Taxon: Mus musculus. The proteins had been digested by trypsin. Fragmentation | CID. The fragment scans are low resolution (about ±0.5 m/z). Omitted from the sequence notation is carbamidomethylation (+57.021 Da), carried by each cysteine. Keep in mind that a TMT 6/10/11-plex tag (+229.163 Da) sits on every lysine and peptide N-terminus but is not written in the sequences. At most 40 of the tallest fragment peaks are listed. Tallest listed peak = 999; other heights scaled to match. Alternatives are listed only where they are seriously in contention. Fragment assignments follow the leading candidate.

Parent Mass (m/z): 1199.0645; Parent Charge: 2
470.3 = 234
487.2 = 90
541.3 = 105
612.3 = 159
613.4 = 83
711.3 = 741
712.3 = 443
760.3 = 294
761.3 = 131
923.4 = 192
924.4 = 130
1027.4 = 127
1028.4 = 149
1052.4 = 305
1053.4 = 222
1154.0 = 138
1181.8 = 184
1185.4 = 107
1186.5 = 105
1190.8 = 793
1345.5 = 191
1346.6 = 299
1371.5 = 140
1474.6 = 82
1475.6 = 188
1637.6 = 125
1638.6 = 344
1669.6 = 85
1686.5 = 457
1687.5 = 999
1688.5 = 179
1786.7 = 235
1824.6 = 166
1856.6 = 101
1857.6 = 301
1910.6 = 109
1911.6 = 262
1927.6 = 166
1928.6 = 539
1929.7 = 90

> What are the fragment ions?
470.3 (y4), 541.3 (y5), 612.3 (y6), 711.3 (y7), 1027.4 (y10), 1185.4 (y12), 1345.5 (y13), 1474.6 (y14), 1637.6 (y15), 487.2 (b2), 760.3 (b5), 923.4 (b6), 1052.4 (b7), 1686.5 (b13), 1856.6 (b15), 1927.6 (b16), 1669.6 (b13-NH3), 1910.6 (b16-NH3 or y18), 1190.8 (p-NH3²⁺), 613.4 (y6 isotope), 712.3 (y7 isotope), 761.3 (b5 isotope), 924.4 (b6 isotope), 1053.4 (b7 isotope)

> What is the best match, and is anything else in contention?
EQSGEYECSASNDVAAPVVR
Assignment confidence: 99%

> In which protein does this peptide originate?
Neurotrimin (Ntm, Q99PJ0), residues 194 to 213.

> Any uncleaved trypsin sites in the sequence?
Missed sites: 0.

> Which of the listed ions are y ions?
y4, y5, y6, y7, y10, y12, y13, y14 and y15.

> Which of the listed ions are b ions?
b2, b5, b6, b7, b13, b15 and b16.